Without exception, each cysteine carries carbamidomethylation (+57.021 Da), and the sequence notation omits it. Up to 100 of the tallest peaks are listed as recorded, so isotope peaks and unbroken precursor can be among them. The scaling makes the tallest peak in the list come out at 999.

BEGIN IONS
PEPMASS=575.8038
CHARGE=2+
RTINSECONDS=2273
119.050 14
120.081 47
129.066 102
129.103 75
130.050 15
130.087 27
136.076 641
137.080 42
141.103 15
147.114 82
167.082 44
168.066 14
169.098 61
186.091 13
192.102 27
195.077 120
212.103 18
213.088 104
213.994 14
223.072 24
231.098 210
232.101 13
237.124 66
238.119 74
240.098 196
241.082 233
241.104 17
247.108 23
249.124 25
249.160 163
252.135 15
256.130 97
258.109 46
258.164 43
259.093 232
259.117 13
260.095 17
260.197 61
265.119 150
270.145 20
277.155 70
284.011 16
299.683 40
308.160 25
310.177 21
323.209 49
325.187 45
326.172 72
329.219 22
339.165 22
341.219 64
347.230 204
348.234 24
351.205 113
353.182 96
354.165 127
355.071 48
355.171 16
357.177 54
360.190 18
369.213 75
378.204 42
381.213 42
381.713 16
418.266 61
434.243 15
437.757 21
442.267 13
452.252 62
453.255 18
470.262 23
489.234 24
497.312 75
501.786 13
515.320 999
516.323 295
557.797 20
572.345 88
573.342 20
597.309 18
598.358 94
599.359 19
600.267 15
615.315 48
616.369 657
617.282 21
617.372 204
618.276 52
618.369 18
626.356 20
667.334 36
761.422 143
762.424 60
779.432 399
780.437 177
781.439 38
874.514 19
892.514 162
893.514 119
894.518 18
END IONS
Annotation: {"147.114": "y1", "260.197": "y2", "347.230": "y3", "418.266": "y4", "515.320": "y5", "258.164": "y5(2+)", "616.369": "y6", "779.432": "y7", "892.514": "y8", "259.093": "b2", "129.103": "y1-H2O", "130.087": "y1-NH3", "329.219": "y3-H2O", "497.312": "y5-H2O", "249.160": "y5-H2O(2+)", "598.358": "y6-H2O", "299.683": "y6-H2O(2+)", "761.422": "y7-H2O", "381.213": "y7-H2O(2+)", "437.757": "y8-H2O(2+)", "241.082": "b2-H2O", "354.165": "b3-H2O", "618.276": "b5-H2O", "231.098": "a2", "141.103": "int(PA-CO)", "169.098": "int(PA)", "237.124": "int(YT-CO)", "238.119": "int(PAS-H2O)", "247.108": "int(YT-H2O)", "252.135": "int(TPA-H2O)", "256.130": "int(PAS)", "265.119": "int(YT)", "270.145": "int(TPA)", "277.155": "int(LY)", "357.177": "int(TPAS)", "360.190": "int(LYT-H2O)", "369.213": "int(PASL)", "378.204": "int(LYT)", "136.076": "Y immonium", "137.080": "Y immonium isotope", "232.101": "a2 isotope", "260.095": "b2 isotope", "348.234": "y3 isotope", "355.171": "b3-H2O isotope", "381.713": "y7-H2O(2+) isotope", "516.323": "y5 isotope", "599.359": "y6-H2O isotope", "617.372": "y6 isotope", "762.424": "y7-H2O isotope", "780.437": "y7 isotope", "781.439": "y7 2nd isotope", "893.514": "y8 isotope", "894.518": "y8 2nd isotope"}
Proposed peptides: {"EQ(+0.98)LYTPASLK": 0.99}
Modifications: deamidation on Q2 | Molecular formula: C52H83N11O18 | Precursor error: +1.1 ppm | Protein's organism: Homo sapiens | Order taken from the database: E1-Q2

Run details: The sample analysed here came from Homo sapiens. The peptides come from proteins digested with trypsin. The peptide ions were fragmented by HCD.